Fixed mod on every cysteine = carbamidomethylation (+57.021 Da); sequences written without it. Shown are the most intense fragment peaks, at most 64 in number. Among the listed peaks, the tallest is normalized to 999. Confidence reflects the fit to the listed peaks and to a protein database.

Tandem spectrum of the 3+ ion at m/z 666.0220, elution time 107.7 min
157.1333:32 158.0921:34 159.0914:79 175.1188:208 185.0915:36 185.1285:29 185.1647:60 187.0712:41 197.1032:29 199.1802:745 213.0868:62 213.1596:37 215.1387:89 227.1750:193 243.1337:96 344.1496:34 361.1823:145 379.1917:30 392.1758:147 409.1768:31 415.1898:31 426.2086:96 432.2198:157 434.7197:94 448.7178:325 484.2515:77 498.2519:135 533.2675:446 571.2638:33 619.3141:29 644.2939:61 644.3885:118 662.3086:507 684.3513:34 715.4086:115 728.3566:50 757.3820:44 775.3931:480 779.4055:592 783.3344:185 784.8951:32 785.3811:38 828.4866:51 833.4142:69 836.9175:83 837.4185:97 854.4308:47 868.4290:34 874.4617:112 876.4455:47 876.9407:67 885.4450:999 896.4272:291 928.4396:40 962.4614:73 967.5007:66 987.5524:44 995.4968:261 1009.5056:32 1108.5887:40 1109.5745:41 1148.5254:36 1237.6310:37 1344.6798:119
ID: LLPDGRPMELVIETAGER, probability 0.99
Mods: none
Molecular formula: C86H146N24O28S
Theoretical neutral mass: 1995.0459 Da
Intensity explained: 68%
Protein: Oligopeptide ABC transporter, periplasmic oligopeptide-binding protein (SPO0560, Q5LVY4)
Species: Ruegeria pomeroyi
Precursor neutral mass: 1995.044 Da
Residues the ladder does not order: G5-R6, P7-E9, G16-E17
Fragment annotation:
157.1333 32 ?
158.0921 34 y1-NH3
159.0914 79 ?
175.1188 208 y1
185.0915 36 int. PD-CO
185.1285 29 ?
185.1647 60 int. LV-CO
187.0712 41 int. GE
197.1032 29 ?
199.1802 745 a2
213.0868 62 int. PD
213.1596 37 int. LV
215.1387 89 int. EL-CO
227.1750 193 b2
243.1337 96 int. EL
344.1496 34 ?
361.1823 145 y3
379.1917 30 y7-H2O^2
392.1758 147 ?
409.1768 31 ?
415.1898 31 y4-NH3
426.2086 96 int. PDGR
432.2198 157 y4
434.7197 94 ?
448.7178 325 ?
484.2515 77 ?
498.2519 135 ?
533.2675 446 y5
571.2638 33 ?
619.3141 29 ?
644.2939 61 y6-H2O
644.3885 118 ?
662.3086 507 y6
684.3513 34 ?
715.4086 115 ?
728.3566 50 ?
757.3820 44 y7-H2O
775.3931 480 y7
779.4055 592 y14^2
783.3344 185 ?
784.8951 32 ?
785.3811 38 ?
828.4866 51 ?
833.4142 69 ?
836.9175 83 y15^2
837.4185 97 y15^2 iso1
854.4308 47 ?
868.4290 34 ?
874.4617 112 y8
876.4455 47 y16-H2O^2
876.9407 67 y16-H2O^2 iso1
885.4450 999 y16^2
896.4272 291 ?
928.4396 40 ?
962.4614 73 ?
967.5007 66 ?
987.5524 44 y9
995.4968 261 ?
1009.5056 32 b9
1108.5887 40 ?
1109.5745 41 ?
1148.5254 36 ?
1237.6310 37 ?
1344.6798 119 y12

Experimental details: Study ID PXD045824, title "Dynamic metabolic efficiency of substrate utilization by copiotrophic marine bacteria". Species in the dataset: Alteromonas macleodii and Ruegeria pomeroyi DSS-3. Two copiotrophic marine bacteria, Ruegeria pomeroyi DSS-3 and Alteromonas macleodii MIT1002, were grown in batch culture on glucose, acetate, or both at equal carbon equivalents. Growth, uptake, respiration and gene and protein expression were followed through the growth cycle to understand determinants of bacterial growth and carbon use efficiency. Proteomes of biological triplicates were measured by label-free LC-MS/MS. Sample conditions: strain: DSS-3; material: cells; medium: acetate. The sample was digested using trypsin. The instrument used was Orbitrap Fusion.